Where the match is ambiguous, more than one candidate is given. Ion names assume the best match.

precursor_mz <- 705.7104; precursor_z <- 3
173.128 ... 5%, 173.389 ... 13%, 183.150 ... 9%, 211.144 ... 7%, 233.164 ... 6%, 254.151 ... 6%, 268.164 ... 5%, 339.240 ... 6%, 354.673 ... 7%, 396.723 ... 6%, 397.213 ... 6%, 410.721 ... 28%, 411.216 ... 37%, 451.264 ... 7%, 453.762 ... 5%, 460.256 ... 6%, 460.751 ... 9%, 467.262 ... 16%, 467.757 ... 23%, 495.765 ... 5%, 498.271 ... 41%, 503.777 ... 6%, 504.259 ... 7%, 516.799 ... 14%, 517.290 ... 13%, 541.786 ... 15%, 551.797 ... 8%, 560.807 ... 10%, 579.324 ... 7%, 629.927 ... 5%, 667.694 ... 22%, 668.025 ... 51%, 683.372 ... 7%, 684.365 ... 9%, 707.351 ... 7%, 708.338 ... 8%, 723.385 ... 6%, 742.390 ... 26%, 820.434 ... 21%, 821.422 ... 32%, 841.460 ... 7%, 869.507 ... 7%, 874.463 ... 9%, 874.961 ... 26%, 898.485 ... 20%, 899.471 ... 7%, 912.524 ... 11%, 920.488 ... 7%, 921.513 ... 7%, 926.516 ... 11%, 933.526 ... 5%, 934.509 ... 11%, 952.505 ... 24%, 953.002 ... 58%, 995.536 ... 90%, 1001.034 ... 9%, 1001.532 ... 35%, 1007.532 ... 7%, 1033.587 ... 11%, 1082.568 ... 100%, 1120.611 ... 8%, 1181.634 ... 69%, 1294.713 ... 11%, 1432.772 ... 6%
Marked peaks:
  183.150 a2
  211.144 b2
  254.151 int(PGV)
  268.164 b3
  411.216 b8 2+
  451.264 y3
  467.757 b9 2+
  498.271 y8 2+
  517.290 b10 2+
  541.786 y9 2+
  551.797 b11-H2O 2+
  560.807 b11 2+
  579.324 y4
  668.025 y18 3+
  684.365 b7
  742.390 y5
  821.422 b8
  841.460 y6
  874.961 y15 2+
  898.485 y7
  934.509 b9
  953.002 y17 2+
  995.536 y8
  1001.532 y18 2+
  1033.587 b10
  1082.568 y9
  1120.611 b11
  1181.634 y10
  1294.713 y11
Candidate sequences:
1) LPGVSTQ(+0.98)HIVSPGVYQLYR (0.75)
Neutral mass: 2114.109 Da

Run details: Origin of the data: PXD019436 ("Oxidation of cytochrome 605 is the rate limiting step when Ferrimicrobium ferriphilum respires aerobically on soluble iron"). Source species: Ferrimicrobium acidiphilum DSM 19497. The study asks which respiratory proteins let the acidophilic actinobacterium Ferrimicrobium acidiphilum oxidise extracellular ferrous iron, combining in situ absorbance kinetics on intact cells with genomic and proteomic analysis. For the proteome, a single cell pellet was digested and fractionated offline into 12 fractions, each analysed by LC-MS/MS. The sample: run type: fraction series; strain: DSM 19497; material: cells; fraction: basic reverse phase fraction 02. Protein cleavage by trypsin. Peptides were fragmented with HCD and the spectra were recorded on Orbitrap Fusion.